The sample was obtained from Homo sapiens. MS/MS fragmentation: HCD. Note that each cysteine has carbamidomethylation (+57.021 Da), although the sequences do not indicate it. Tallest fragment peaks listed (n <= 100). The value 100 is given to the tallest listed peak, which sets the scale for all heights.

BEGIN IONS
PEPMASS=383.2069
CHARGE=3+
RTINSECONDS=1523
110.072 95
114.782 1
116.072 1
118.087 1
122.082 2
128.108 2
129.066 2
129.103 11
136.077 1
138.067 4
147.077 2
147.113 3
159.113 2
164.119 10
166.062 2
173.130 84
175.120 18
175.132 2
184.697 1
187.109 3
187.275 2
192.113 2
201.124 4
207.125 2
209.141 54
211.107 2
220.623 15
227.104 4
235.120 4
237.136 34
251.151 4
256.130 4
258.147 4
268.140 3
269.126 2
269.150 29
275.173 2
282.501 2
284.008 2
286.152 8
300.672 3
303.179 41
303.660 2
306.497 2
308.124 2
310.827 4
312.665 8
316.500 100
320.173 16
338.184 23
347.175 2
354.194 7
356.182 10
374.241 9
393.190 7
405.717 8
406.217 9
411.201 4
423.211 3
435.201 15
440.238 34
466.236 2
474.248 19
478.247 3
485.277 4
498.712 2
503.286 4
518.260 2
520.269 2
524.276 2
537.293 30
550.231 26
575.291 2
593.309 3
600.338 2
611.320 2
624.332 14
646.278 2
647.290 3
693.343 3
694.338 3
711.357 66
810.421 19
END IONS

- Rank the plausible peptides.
  #1 SLHVSSPHQR: near certain

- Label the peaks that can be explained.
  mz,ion
316.500,y8(3+)
110.072,immonium H
173.130,a2
711.357,y6
209.141,internal HV-28
303.179,y2
237.136,internal HV
440.238,y3
537.293,y4
269.150,y4(2+)
338.184,b3
474.248,y8(2+)
810.421,y7
175.120,y1
320.173,b3-18
220.623,y3(2+)
356.182,y6(2+)
312.665,y5(2+)
286.152,y2-17
405.717,y7(2+)
354.194,y9(3+)
201.124,b2
235.120,internal PH
411.201,internal HVSS
251.151,internal LH
694.338,y6-17
593.309,b6-18
478.247,b9-18(2+)
187.109,internal VS
693.343,y6-18
303.660,y5-18(2+)
347.175,y6-18(2+)
611.320,b6
520.269,y4-17
207.125,internal PH-28
159.113,internal VS-28